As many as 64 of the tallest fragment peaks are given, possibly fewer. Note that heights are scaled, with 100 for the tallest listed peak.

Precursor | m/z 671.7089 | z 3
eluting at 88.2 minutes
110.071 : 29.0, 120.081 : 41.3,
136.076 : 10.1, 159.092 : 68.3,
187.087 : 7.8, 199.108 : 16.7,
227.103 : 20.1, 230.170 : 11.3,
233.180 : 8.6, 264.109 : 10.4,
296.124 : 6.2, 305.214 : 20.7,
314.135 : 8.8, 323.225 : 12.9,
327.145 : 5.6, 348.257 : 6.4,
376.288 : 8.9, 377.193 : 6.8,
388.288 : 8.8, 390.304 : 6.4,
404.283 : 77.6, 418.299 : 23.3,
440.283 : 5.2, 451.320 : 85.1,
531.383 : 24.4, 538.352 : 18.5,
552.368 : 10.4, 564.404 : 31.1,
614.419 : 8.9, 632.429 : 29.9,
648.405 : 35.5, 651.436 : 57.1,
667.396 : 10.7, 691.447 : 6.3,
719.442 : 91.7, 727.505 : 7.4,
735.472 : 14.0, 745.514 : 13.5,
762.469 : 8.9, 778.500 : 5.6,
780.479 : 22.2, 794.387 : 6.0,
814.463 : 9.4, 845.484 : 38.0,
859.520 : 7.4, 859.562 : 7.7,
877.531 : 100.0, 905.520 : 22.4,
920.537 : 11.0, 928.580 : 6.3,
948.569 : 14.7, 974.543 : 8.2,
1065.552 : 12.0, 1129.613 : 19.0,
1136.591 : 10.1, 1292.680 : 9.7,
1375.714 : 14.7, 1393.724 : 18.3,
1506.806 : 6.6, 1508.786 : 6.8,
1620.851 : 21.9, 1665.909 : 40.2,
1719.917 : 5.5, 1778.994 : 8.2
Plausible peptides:
1. [+304.2071]-VPFAWC[+57.0215]APESLK[+304.2071] (firm, 99%)
Monoisotopic mass: 2012.1050 Da
Mass error: -0.1 ppm
Matched intensity: 59%
Protein match: Activated CDC42 kinase 1 (Tnk2, Q5U2X5)
Position in protein: 292-303
Taxon: Rattus norvegicus
Neutral mass: 2012.105 Da
Assigned peaks:
110.071 : 29.0 [?], 120.081 : 41.3 [immonium F],
136.076 : 10.1 [?], 159.092 : 68.3 [immonium W],
187.087 : 7.8 [?], 199.108 : 16.7 [internal PE-CO],
227.103 : 20.1 [internal PE], 230.170 : 11.3 [?],
233.180 : 8.6 [?], 264.109 : 10.4 [?],
296.124 : 6.2 [internal PES-H2O], 305.214 : 20.7 [intact tag],
314.135 : 8.8 [internal PES], 323.225 : 12.9 [?],
327.145 : 5.6 [?], 348.257 : 6.4 [?],
376.288 : 8.9 [a1], 377.193 : 6.8 [?],
388.288 : 8.8 [?], 390.304 : 6.4 [?],
404.283 : 77.6 [b1], 418.299 : 23.3 [?],
440.283 : 5.2 [?], 451.320 : 85.1 [y1],
531.383 : 24.4 [?], 538.352 : 18.5 [?],
552.368 : 10.4 [?], 564.404 : 31.1 [y2],
614.419 : 8.9 [?], 632.429 : 29.9 [?],
648.405 : 35.5 [b3], 651.436 : 57.1 [y3],
667.396 : 10.7 [?], 691.447 : 6.3 [a4],
719.442 : 91.7 [b4], 727.505 : 7.4 [?],
735.472 : 14.0 [?], 745.514 : 13.5 [?],
762.469 : 8.9 [y4-H2O], 778.500 : 5.6 [?],
780.479 : 22.2 [y4], 794.387 : 6.0 [?],
814.463 : 9.4 [?], 845.484 : 38.0 [?],
859.520 : 7.4 [y5-H2O], 859.562 : 7.7 [?],
877.531 : 100.0 [y5], 905.520 : 22.4 [b5],
920.537 : 11.0 [?], 928.580 : 6.3 [?],
948.569 : 14.7 [y6], 974.543 : 8.2 [?],
1065.552 : 12.0 [b6], 1129.613 : 19.0 [?],
1136.591 : 10.1 [b7], 1292.680 : 9.7 [?],
1375.714 : 14.7 [?], 1393.724 : 18.3 [?],
1506.806 : 6.6 [?], 1508.786 : 6.8 [?],
1620.851 : 21.9 [?], 1665.909 : 40.2 [?],
1719.917 : 5.5 [?], 1778.994 : 8.2 [?]

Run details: Derived from Rattus norvegicus. Sample conditions: material: hippocampus; time: aged (70 weeks old at start); tmt mix: ethanol gavage and water gavage rats; fraction: 5. The protein sample was treated with trypsin for digestion. The data come from Q Exactive HF.